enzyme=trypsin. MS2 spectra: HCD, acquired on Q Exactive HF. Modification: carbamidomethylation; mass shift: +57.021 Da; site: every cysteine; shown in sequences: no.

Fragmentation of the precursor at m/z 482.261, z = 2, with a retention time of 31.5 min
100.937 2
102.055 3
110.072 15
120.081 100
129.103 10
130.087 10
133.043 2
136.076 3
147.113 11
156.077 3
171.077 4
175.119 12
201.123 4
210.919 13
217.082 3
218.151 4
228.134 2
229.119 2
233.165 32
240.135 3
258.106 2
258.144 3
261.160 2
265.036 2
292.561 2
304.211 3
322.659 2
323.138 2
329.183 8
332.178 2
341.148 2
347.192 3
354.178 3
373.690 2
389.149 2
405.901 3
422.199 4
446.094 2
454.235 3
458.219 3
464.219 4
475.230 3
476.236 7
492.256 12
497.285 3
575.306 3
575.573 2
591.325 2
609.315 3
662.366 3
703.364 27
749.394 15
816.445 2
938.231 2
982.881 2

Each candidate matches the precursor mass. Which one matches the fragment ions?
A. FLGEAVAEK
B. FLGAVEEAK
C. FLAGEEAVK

Answer: B

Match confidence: near certain
Interpreted peaks:
120.081  imm(F)
233.165  a2
703.364  y7
147.113  y1
129.103  y1-H2O
130.087  y1-NH3
329.183  y3-H2O
476.236  y4
218.151  y2
201.123  y2-NH3
347.192  y3
575.306  y5
102.055  imm(E)
816.445  y8
229.119  int(VE)
228.134  int(GAV)
261.160  b2